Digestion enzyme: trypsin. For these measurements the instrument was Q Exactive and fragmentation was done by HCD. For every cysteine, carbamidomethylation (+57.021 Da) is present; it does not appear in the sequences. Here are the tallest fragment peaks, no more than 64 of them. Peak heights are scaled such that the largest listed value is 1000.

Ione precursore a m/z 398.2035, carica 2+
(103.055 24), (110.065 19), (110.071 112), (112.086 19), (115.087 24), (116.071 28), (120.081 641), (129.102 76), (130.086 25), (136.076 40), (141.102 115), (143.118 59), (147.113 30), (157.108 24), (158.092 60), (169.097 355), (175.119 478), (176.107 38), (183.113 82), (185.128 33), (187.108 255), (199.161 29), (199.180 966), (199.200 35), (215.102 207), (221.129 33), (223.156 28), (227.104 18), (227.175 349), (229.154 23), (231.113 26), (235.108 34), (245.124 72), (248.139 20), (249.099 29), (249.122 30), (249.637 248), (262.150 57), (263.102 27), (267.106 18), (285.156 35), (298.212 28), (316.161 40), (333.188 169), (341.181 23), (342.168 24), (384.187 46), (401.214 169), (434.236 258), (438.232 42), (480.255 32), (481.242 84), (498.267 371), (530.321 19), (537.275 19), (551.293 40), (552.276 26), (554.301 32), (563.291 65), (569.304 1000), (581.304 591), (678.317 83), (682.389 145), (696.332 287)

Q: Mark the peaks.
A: y1 +R 175.119 | y2 +S 262.150 | y3 +A 333.188 | y4 +T 434.236 | y5 +F 581.304 | y6 +D 696.332 | b2 +VD 215.102 | y1-18 157.108 | y1-17 158.092 | y2-17 245.124 | y3-17 316.161 | y5-18 563.291 | y6-18 678.317 | a2 187.108 | immonium R-17 112.086 | immonium F 120.081

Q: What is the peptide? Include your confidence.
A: {"VDFTASR": "very high"}

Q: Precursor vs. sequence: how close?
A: Theoretical m/z = 398.2034, thus error = +0.2 ppm.

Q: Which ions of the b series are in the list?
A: b2.

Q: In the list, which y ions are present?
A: y1, y2, y3, y4, y5 and y6.